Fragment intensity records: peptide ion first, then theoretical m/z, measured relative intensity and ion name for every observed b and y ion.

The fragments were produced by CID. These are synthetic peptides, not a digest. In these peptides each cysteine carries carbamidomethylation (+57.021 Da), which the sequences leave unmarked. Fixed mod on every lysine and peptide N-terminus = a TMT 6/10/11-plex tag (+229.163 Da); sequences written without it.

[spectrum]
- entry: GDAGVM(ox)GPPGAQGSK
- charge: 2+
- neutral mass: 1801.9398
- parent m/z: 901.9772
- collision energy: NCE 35
[376.276, 20.0] = y1,
[402.219, 100.0] = b2,
[473.256, 40.0] = b3,
[520.329, 40.0] = y3,
[530.277, 40.0] = b4,
[629.346, 80.0] = b5,
[648.388, 20.0] = y4,
[776.446, 60.0] = y6,
[833.402, 40.0] = b7,
[873.499, 40.0] = y7,
[970.552, 80.0] = y8,
[1027.573, 100.0] = y9,
[1174.609, 40.0] = y10,
[1401.736, 40.0] = y13

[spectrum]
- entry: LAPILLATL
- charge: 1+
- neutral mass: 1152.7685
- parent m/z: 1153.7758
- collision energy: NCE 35
[414.291, 10.0] = b2,
[511.344, 6.0] = b3,
[624.428, 27.0] = b4,
[737.512, 54.0] = b5,
[740.492, 17.0] = y7,
[811.529, 37.0] = y8,
[850.596, 63.0] = b6,
[921.633, 52.0] = b7,
[1022.681, 100.0] = b8

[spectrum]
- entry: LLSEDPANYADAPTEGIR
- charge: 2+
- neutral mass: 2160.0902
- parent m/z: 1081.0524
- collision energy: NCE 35
[343.254, 4.0] = b1,
[345.224, 4.0] = y3,
[456.338, 8.0] = b2,
[543.370, 5.0] = b3,
[575.315, 1.0] = y5,
[672.413, 16.0] = b4,
[743.405, 79.0] = y7,
[787.440, 100.0] = b5,
[858.432, 3.0] = y8,
[884.493, 1.0] = b6,
[929.469, 4.0] = y9,
[955.530, 3.0] = b7,
[1069.573, 3.0] = b8,
[1092.532, 3.0] = y10,
[1206.575, 3.0] = y11,
[1232.636, 5.0] = b9,
[1277.612, 1.0] = y12,
[1303.673, 3.0] = b10,
[1374.665, 88.0] = y13,
[1418.700, 53.0] = b11,
[1489.737, 15.0] = b12,
[1618.734, 2.0] = y15,
[1705.766, 7.0] = y16,
[1816.880, 3.0] = b15,
[1818.850, 5.0] = y17,
[1986.986, 2.0] = b17

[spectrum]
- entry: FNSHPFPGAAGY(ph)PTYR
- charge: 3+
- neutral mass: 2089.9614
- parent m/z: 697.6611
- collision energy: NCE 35
[338.182, 2.0] = y2,
[358.190, 36.0] = b4^2+,
[377.239, 3.0] = b1,
[406.716, 17.0] = b5^2+,
[454.189, 1.0] = y7^2+,
[480.250, 81.0] = b6^2+,
[489.708, 1.0] = y8^2+,
[491.282, 5.0] = b2,
[518.218, 1.0] = y9^2+,
[528.777, 6.0] = b7^2+,
[536.283, 10.0] = y4,
[557.288, 6.0] = b8^2+,
[566.745, 94.0] = y10^2+,
[578.314, 18.0] = b3,
[592.806, 19.0] = b9^2+,
[628.325, 24.0] = b10^2+,
[640.279, 5.0] = y11^2+,
[656.835, 6.0] = b11^2+,
[688.805, 19.0] = y12^2+,
[715.372, 86.0] = b4,
[778.350, 10.0] = b12^2+,
[779.312, 7.0] = y5,
[836.334, 24.0] = y6,
[877.401, 1.0] = b14^2+,
[907.371, 19.0] = y7,
[958.932, 5.0] = b15^2+,
[959.494, 49.0] = b6,
[978.408, 7.0] = y8,
[1035.430, 13.0] = y9,
[1132.482, 100.0] = y10,
[1279.551, 1.0] = y11,
[1376.604, 1.0] = y12

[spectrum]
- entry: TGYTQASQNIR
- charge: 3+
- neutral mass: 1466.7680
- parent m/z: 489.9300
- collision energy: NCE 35
[175.119, 10.0] = y1,
[288.203, 4.0] = y2,
[309.172, 5.0] = y5^2+,
[331.218, 3.0] = b1,
[344.690, 2.0] = y6^2+,
[388.239, 2.0] = b2,
[402.246, 13.0] = y3,
[408.720, 21.0] = y7^2+,
[459.244, 20.0] = y8^2+,
[530.305, 13.0] = y4,
[551.303, 29.0] = b3,
[569.286, 10.0] = y10^2+,
[617.337, 61.0] = y5,
[652.350, 9.0] = b4,
[688.374, 100.0] = y6,
[780.409, 2.0] = b5,
[816.432, 12.0] = y7,
[917.480, 1.0] = y8

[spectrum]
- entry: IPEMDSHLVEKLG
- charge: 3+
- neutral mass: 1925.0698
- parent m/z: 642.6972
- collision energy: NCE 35
[338.216, 7.1] = y4^2+,
[343.254, 25.7] = b1,
[440.307, 1.4] = b2,
[444.292, 1.4] = y6^2+,
[512.821, 12.9] = y7^2+,
[520.258, 100.0] = b7^2+,
[546.381, 28.6] = y3,
[556.337, 54.3] = y8^2+,
[569.350, 24.3] = b3,
[576.800, 81.4] = b8^2+,
[613.851, 20.0] = y9^2+,
[626.334, 38.6] = b9^2+,
[675.424, 55.7] = y4,
[679.371, 10.0] = y10^2+,
[690.855, 22.9] = b10^2+,
[700.390, 5.7] = b4,
[774.492, 82.8] = y5,
[792.419, 20.0] = y12^2+,
[815.417, 55.7] = b5,
[869.484, 5.7] = b11^2+,
[887.576, 34.3] = y6,
[902.449, 31.4] = b6,
[1024.635, 2.9] = y7,
[1039.508, 4.3] = b7,
[1111.667, 4.3] = y8

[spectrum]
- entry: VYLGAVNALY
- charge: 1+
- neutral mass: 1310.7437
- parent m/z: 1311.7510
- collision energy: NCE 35
[492.302, 10.0] = b2,
[605.386, 16.0] = b3,
[662.407, 20.0] = b4,
[733.445, 37.0] = b5,
[820.456, 2.0] = y8,
[832.513, 45.0] = b6,
[946.556, 40.0] = b7,
[983.520, 4.0] = y9,
[1017.593, 77.0] = b8,
[1130.677, 100.0] = b9

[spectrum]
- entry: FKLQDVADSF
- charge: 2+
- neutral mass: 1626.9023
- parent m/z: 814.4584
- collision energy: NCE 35
[368.145, 1.0] = y3,
[377.239, 1.0] = b1,
[545.837, 50.0] = b5^2+,
[595.371, 14.0] = b6^2+,
[630.889, 14.0] = b7^2+,
[688.403, 100.0] = b8^2+,
[731.919, 25.0] = b9^2+,
[734.497, 3.0] = b2,
[847.581, 2.0] = b3,
[975.639, 2.0] = b4,
[1090.666, 3.0] = b5,
[1189.734, 2.0] = b6,
[1251.678, 1.0] = y9,
[1260.772, 1.0] = b7

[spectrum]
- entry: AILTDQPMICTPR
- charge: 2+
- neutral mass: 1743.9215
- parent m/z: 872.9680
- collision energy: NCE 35
[301.207, 17.4] = b1,
[414.291, 30.4] = b2,
[437.717, 17.4] = y7^2+,
[527.375, 21.7] = b3,
[533.250, 8.7] = y4,
[628.423, 21.7] = b4,
[646.334, 8.7] = y5,
[743.450, 100.0] = b5,
[777.375, 8.7] = y6,
[968.561, 4.3] = b7,
[1002.486, 87.0] = y8,
[1099.602, 8.7] = b8,
[1117.513, 17.4] = y9,
[1212.686, 8.7] = b9,
[1218.561, 30.4] = y10,
[1331.645, 17.4] = y11,
[1444.729, 13.0] = y12,
[1570.817, 13.0] = b12

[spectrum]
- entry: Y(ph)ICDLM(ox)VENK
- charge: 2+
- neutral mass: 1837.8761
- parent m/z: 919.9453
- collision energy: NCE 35
[376.276, 51.0] = y1,
[473.200, 23.0] = b1,
[489.778, 4.0] = y6^2+,
[490.319, 22.0] = y2,
[586.284, 6.0] = b2,
[619.361, 20.0] = y3,
[627.307, 8.0] = y8^2+,
[683.849, 2.0] = y9^2+,
[718.430, 15.0] = y4,
[746.315, 6.0] = b3,
[861.342, 100.0] = b4,
[865.465, 24.0] = y5,
[974.426, 16.0] = b5,
[978.549, 36.0] = y6,
[1093.576, 5.0] = y7,
[1121.461, 10.0] = b6,
[1220.529, 62.0] = b7,
[1253.607, 8.0] = y8,
[1349.572, 14.0] = b8,
[1366.691, 15.0] = y9,
[1463.615, 23.0] = b9

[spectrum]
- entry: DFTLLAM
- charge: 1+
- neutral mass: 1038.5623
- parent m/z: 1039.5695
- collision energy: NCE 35
[345.197, 5.0] = b1,
[492.266, 6.0] = b2,
[593.313, 21.0] = b3,
[706.397, 55.0] = b4,
[819.481, 100.0] = b5,
[890.518, 91.0] = b6

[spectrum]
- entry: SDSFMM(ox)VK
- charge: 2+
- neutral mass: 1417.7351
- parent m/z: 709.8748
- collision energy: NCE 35
[317.202, 9.0] = b1,
[376.276, 42.0] = y1,
[377.214, 5.0] = y4^2+,
[432.229, 100.0] = b2,
[475.344, 18.0] = y2,
[494.264, 13.0] = y6^2+,
[519.261, 9.0] = b3,
[551.777, 2.0] = y7^2+,
[622.380, 11.0] = y3,
[666.330, 27.0] = b4,
[753.420, 9.0] = y4,
[797.370, 25.0] = b5,
[900.488, 6.0] = y5,
[944.406, 17.0] = b6,
[987.520, 59.0] = y6,
[1043.474, 18.0] = b7,
[1102.547, 6.0] = y7